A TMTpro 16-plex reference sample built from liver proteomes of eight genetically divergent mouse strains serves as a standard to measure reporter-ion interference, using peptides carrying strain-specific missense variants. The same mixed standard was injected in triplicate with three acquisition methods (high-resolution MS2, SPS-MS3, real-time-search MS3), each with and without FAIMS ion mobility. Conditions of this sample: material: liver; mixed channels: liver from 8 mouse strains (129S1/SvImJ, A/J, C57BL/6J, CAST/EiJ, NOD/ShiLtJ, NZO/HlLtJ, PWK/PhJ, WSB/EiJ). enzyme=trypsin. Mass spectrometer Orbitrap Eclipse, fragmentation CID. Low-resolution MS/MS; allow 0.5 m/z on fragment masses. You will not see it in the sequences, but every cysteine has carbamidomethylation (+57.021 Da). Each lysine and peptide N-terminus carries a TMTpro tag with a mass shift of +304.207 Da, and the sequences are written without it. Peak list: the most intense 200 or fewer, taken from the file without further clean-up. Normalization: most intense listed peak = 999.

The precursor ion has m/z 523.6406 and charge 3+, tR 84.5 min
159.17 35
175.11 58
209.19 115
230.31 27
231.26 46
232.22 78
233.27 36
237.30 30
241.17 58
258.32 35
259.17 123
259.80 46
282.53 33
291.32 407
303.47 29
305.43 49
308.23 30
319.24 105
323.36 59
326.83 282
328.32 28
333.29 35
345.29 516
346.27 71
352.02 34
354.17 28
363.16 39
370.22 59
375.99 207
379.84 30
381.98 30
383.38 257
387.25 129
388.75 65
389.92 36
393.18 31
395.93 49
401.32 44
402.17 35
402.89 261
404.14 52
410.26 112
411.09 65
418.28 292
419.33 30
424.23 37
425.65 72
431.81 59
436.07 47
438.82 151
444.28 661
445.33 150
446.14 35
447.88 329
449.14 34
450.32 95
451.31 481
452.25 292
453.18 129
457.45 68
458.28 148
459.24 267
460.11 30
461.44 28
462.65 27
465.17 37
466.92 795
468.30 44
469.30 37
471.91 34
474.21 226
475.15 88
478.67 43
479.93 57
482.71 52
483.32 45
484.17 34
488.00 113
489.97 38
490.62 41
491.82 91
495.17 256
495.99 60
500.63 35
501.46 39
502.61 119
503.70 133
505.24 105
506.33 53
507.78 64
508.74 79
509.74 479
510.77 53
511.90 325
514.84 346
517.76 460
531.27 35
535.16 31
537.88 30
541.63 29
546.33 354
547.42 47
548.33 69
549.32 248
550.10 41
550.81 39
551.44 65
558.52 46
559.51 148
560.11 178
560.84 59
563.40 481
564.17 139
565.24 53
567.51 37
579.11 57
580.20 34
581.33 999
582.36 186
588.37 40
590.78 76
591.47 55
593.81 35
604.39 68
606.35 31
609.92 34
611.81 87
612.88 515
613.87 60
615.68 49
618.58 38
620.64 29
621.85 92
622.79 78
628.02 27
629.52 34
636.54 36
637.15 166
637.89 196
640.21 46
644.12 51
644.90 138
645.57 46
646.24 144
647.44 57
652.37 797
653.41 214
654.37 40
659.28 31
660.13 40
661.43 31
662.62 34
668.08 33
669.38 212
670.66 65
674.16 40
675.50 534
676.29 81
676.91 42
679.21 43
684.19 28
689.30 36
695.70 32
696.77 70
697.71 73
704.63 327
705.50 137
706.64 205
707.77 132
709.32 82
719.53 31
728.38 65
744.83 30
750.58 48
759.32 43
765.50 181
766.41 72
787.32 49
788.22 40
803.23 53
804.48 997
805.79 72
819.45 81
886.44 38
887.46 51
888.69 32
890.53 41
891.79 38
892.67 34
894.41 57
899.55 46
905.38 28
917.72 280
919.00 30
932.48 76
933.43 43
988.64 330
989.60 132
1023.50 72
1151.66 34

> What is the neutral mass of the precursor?
The neutral mass is 1567.900 Da, from (m/z − 1.00728) × 3.

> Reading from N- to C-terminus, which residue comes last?
It is arginine (R).

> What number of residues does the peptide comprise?
Peptide length = 11 residues.

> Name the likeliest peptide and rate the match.
IQEEIAHVIGR (99%)

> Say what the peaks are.
175.11 y1
232.22 y2
345.29 y3
444.28 y4
581.33 y5
291.32 y5^2
652.37 y6
326.83 y6^2
765.50 y7
383.38 y7^2
447.88 y8^2
1151.66 y10
418.28 b1
546.33 b2
675.50 b3
804.48 b4
459.24 b5^2
988.64 b6
563.40 b7^2
612.88 b8^2
669.38 b9^2
450.32 b5-H2O^2
517.76 precursor-H2O^3
419.33 b1 isotope
445.33 y4 isotope
547.42 b2 isotope
582.36 y5 isotope
653.41 y6 isotope
766.41 y7 isotope
989.60 b6 isotope

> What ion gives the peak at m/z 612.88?
The signal at m/z 612.88 corresponds to b8^2, namely the first 8 residues (IQEEIAHV), charge 2+.

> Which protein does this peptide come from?
Cytochrome P450 2C70 (Cyp2c70, Q91W64), residues 322 to 332.